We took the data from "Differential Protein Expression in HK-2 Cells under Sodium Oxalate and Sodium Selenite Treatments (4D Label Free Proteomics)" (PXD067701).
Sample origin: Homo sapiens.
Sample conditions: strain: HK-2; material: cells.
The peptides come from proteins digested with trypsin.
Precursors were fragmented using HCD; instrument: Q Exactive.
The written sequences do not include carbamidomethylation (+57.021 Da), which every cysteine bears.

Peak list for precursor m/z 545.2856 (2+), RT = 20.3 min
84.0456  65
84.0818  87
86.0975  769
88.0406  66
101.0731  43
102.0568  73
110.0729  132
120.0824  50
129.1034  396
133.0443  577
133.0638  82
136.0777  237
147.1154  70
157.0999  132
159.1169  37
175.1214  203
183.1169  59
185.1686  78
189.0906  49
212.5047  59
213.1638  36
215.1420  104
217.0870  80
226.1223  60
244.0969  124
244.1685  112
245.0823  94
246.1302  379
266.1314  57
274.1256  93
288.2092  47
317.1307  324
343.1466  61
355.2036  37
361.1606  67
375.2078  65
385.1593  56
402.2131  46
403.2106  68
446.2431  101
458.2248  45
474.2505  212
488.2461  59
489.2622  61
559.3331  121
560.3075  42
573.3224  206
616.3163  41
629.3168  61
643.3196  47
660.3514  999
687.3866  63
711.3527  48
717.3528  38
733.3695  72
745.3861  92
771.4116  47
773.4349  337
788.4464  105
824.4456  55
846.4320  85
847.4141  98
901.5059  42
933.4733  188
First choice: GVCISVANNR (confidence 99%)
PTMs: only the fixed ones; Chemical formula: C43H76N16O15S; Theoretical neutral mass: 1088.5397 Da; Precursor error: +15.6 ppm; Matched intensity: 61%; Backbone bonds with an ion: 7 of 9; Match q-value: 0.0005; Observed mass: 1088.557 Da; Termini: one end was not made by the enzyme
Labelled peaks:
86.0975: immonium L/I
129.1034: a2
133.0443: immonium C(cam)
157.0999: b2
175.1214: y1
246.1302: internal-CI-CO
274.1256: internal-CI
317.1307: b3
343.1466: internal-CIS-H2O
361.1606: internal-CIS
403.2106: y3
458.2248: y8-H2O^2
474.2505: y4
573.3224: y5
616.3163: b6
643.3196: y6-NH3
660.3514: y6
773.4349: y7
933.4733: y8